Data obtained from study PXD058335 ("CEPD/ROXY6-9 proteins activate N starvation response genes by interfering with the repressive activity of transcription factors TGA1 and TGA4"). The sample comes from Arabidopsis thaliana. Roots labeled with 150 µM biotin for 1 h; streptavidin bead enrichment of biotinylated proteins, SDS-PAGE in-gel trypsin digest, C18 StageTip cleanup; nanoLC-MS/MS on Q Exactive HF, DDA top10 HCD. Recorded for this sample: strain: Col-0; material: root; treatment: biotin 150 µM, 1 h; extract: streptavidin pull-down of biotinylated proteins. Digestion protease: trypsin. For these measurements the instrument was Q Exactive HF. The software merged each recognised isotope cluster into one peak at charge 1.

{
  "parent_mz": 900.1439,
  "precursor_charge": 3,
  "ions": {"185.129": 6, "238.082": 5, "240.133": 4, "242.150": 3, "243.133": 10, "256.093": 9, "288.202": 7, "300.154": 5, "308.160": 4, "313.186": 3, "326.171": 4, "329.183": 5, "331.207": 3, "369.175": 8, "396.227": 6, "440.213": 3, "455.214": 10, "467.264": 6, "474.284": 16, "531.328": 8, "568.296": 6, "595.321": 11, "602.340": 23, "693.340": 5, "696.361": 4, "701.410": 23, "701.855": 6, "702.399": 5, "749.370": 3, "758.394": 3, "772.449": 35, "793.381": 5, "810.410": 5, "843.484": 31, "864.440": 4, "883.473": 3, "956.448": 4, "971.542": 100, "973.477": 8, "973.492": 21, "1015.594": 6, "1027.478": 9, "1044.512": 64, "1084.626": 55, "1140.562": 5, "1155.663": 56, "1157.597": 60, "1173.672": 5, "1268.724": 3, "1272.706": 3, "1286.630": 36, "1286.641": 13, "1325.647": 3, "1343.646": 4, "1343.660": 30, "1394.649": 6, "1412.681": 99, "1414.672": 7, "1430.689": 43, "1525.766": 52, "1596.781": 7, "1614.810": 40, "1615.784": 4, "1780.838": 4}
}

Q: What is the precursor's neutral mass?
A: Neutral mass: 2697.410 Da; formula: (m/z − 1.00728) × 3.

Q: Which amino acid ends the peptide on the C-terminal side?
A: Arginine (R).

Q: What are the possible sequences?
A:
* LGPQAQTNYALEGSIAIAGAAVQWLR - 90%

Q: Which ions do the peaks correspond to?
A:
288.20: y2
474.28: y3
602.34: y4
701.41: y5
772.45: y6
843.48: y7
971.54: y9
1084.63: y10
1155.66: y11
396.23: b4
467.26: b5
595.32: b6
696.36: b7
810.41: b8
973.48: b9
1044.51: b10
1157.60: b11
1286.64: b12
1343.66: b13
1430.69: b14
1614.81: b16
883.47: y8-NH3
793.38: b8-NH3
956.45: b9-NH3
1027.48: b10-NH3
1140.56: b11-NH3
1325.65: b13-H2O
1412.68: b14-H2O
1525.77: b15-H2O
185.13: int(AL)
242.15: int(IAG)
243.13: int(LE)
300.15: int(LEG)
313.19: int(AIAG)
329.18: int(GSIA)